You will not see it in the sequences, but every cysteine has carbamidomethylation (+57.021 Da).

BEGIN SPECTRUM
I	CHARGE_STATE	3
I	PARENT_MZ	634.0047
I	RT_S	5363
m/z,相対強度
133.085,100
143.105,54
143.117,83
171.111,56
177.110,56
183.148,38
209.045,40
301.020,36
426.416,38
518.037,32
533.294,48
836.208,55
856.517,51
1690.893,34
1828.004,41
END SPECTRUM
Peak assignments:
mz,ion
533.294,y_5
856.517,y_8 +PIL
171.111,b_2 +AV
143.117,a_2
Peptide candidates: {"AVLDADPSFQPILASVEK": "low, 60%", "another sequence or form": "low, 40%"}

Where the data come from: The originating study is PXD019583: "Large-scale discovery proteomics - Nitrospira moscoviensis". The sample analysed here came from Nitrospira moscoviensis. Sample details: run type: fraction series; strain: M-1; genome: NZ_CP011801.1; material: cells; medium: NOB mineral salts medium with nitrite; setting: membrane bioreactor, steady state; extract: soluble protein fraction, high pH reversed-phase fractionated; fraction: high pH fraction 5. The enzyme used for digestion was trypsin. Mass spectrometer used: Q Exactive.